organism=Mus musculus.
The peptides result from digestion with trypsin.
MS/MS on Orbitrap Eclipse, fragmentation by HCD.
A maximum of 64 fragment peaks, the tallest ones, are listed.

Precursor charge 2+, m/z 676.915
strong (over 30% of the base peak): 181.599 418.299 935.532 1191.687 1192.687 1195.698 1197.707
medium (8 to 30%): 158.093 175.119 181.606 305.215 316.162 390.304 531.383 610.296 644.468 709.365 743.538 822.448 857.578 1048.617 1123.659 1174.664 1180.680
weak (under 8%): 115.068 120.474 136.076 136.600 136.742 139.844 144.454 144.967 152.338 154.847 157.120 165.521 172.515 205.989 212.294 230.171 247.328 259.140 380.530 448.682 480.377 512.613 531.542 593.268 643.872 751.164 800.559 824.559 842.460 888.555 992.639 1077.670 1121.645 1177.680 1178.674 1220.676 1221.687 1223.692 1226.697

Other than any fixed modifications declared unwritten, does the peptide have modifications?
Yes, this peptide has a TMTpro tag on the N-terminus.

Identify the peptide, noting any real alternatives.
1. (tmtpro)-LILVGGYGTR: near certain, 99%

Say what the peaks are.
y9 = 935.532, b1 = 418.299, y8 = 822.448, b2 = 531.383, b3 = 644.468, y1 = 175.119, b4 = 743.538, whole tag = 305.215, y6 = 610.296, a1 = 390.304, y7 = 709.365, b6 = 857.578, y3-NH3 = 316.162, y1-NH3 = 158.093, y6-NH3 = 593.268, immonium Y = 136.076, b5 = 800.559, b8 = 1077.670, y2-NH3 = 259.140

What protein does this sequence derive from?
Mannose-1-phosphate guanylyltransferase catalytic subunit beta (Gmppb, Q8BTZ7), residues 4 to 13.

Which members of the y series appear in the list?
y1, y6, y7, y8 and y9.

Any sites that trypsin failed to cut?
The peptide contains none.